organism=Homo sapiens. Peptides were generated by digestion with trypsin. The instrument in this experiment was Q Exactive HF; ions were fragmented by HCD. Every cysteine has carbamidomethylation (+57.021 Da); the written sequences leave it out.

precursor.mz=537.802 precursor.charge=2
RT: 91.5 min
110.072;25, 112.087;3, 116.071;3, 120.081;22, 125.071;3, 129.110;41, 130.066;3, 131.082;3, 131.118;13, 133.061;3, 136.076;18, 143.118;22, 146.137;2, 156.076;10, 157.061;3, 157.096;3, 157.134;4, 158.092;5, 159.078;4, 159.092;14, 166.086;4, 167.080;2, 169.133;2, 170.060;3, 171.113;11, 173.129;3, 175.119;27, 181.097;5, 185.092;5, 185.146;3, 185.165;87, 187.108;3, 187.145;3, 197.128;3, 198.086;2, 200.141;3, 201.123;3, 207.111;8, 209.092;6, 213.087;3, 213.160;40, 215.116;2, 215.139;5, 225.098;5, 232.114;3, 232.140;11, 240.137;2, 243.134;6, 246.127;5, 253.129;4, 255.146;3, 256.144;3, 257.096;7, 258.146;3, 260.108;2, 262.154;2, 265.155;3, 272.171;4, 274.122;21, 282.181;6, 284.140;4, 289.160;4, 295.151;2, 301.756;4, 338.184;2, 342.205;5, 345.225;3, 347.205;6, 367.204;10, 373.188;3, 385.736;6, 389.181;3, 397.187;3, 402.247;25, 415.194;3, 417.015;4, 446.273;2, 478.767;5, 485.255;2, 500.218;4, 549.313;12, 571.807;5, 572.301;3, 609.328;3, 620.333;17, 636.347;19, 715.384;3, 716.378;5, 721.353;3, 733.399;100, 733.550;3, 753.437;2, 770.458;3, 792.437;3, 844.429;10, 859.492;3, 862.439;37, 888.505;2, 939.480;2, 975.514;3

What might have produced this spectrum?
VIEPSFGLGR
Posterior probability: 0.99

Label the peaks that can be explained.
| m/z | ion |
|---|---|
| 112.087 | immonium R-NH3 |
| 120.081 | immonium F |
| 143.118 | GL-CO internal |
| 157.096 | PS-CO internal |
| 158.092 | y_1-NH3 |
| 167.080 | PS-H2O internal |
| 171.113 | GL internal |
| 175.119 | y_1 |
| 185.092 | PS internal |
| 185.165 | a_2 |
| 213.160 | b_2 |
| 215.116 | y_2-NH3 |
| 215.139 | IE-CO internal |
| 232.140 | y_2 |
| 243.134 | IE internal |
| 342.205 | b_3 |
| 345.225 | y_3 |
| 367.204 | y_7 2+ |
| 389.181 | PSFG internal |
| 402.247 | y_4 |
| 549.313 | y_5 |
| 636.347 | y_6 |
| 715.384 | y_7-H2O |
| 716.378 | y_7-NH3 |
| 733.399 | y_7 |
| 844.429 | y_8-H2O |
| 862.439 | y_8 |